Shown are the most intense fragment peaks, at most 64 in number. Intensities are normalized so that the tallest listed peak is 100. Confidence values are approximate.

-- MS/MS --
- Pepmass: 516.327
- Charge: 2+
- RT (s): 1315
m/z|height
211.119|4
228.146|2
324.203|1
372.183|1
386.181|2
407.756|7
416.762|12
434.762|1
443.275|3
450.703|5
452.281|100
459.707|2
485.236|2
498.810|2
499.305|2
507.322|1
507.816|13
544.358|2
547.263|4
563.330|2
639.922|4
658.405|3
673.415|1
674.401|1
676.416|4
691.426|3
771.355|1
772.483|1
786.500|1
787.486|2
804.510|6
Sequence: ARLFGIRAK, firm
Modified residues: none
Chemical formula: C47H82N16O10
Calculated monoisotopic mass: 1030.6400 Da
Cleavages seen: 6 of 8
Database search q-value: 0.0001
Species: Homo sapiens
Fragment ions:
507.816,precursor-NH3²⁺
407.756,b7²⁺
804.510,y7
211.119,b2-NH3
658.405,b6
443.275,b8²⁺
691.426,y6
228.146,b2
787.486,y7-NH3
544.358,y5
674.401,y6-NH3
324.203,b3-NH3
434.762,b8-NH3²⁺
507.322,precursor-H2O²⁺

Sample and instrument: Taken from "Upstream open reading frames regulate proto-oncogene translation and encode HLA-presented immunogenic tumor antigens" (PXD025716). In terms of species, the sample is from Homo sapiens. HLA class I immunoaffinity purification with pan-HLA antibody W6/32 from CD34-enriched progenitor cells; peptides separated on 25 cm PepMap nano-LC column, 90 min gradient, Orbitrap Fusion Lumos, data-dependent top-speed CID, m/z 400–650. The sample: material: CD34-enriched hematopoietic progenitor cells from mobilized blood; clinical group: benign (no hematological malignancy); extract: HLA class I peptides (W6/32 immunoaffinity); method: nano-LC-MS/MS, Orbitrap Fusion Lumos, CID, positive. Data were acquired on peptides that had not been treated with a protease. Ions fragmented via CID.